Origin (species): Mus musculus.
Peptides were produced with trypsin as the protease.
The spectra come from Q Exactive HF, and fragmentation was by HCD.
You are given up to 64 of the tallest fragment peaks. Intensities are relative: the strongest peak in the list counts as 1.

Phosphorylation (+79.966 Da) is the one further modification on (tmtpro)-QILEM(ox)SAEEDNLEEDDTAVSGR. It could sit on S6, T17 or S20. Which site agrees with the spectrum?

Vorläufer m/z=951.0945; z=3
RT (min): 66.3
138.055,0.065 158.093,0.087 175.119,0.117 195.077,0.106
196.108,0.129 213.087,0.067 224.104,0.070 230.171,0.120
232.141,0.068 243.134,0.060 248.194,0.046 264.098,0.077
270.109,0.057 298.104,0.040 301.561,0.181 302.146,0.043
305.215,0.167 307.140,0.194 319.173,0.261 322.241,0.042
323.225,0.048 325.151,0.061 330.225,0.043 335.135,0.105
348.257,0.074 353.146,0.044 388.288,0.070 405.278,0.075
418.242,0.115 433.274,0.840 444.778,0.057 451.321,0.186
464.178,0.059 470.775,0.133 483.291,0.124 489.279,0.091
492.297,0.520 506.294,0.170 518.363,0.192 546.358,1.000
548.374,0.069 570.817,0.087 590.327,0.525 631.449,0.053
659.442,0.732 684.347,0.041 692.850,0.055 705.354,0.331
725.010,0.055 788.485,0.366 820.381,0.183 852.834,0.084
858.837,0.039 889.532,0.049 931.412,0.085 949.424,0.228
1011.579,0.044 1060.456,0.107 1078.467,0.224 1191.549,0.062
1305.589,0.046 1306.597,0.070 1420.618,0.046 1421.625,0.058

The site turns out to be S6: (tmtpro)-QILEM(ox)S(ph)AEEDNLEEDDTAVSGR. On the basis of y6 at 590.327, y7 at 705.354 and y9 at 949.424, the site that fits is S6, not T17. Fits S6, not S20: y3 at 319.173, y6 at 590.327 and y7 at 705.354.

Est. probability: 0.99
What each peak is: 158.093 -> y1-NH3; 175.119 -> y1; 232.141 -> y2; 243.134 -> int LE; 302.146 -> y3-NH3; 305.215 -> whole tag; 319.173 -> y3; 405.278 -> a1; 418.242 -> y4; 433.274 -> b1; 489.279 -> y5; 518.363 -> a2; 546.358 -> b2; 590.327 -> y6; 631.449 -> a3; 659.442 -> b3; 705.354 -> y7; 788.485 -> b4; 820.381 -> y8; 931.412 -> y9-H2O; 949.424 -> y9; 1060.456 -> y10-H2O; 1078.467 -> y10; 1191.549 -> y11; 1305.589 -> y12; 1306.597 -> y12+i; 1420.618 -> y13; 1421.625 -> y13+i